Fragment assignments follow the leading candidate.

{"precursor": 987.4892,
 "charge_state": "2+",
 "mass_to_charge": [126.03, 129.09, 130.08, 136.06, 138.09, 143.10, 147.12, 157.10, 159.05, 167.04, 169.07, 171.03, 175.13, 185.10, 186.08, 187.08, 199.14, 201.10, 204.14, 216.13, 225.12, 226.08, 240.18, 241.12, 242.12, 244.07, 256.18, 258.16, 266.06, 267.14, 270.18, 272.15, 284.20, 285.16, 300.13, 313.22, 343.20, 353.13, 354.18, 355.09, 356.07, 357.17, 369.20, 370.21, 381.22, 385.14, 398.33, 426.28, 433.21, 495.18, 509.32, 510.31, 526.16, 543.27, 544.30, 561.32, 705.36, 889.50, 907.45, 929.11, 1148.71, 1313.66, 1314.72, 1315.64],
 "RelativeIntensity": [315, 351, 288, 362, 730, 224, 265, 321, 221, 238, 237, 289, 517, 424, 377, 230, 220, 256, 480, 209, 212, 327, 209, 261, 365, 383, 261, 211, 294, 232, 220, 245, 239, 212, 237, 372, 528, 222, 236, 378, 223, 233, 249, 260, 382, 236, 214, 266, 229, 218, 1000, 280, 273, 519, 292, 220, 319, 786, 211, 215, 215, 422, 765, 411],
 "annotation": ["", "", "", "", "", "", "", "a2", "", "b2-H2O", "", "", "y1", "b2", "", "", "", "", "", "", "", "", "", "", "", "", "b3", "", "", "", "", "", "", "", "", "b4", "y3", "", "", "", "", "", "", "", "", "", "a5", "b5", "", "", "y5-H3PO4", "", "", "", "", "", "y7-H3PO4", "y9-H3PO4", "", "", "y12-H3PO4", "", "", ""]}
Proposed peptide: ALAGLQSSSATPSPVPS(ph)PAR
Conf.: 90%
Alternatives: nothing close
Chemical formula: C81H137N24O31P | Error: +1.0 ppm | Matched intensity: 26% | Backbone bonds with an ion: 6 of 19 | From protein: Caskin-1 (Caskin1, Q6P9K8) | Protein positions: 1288-1307 | Stretches of unproven order: A1-L2, Q6-S17, P18-A19

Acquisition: Species sampled: Mus musculus. The data come from Orbitrap Fusion Lumos. Low-resolution MS/MS; allow 0.5 m/z on fragment masses.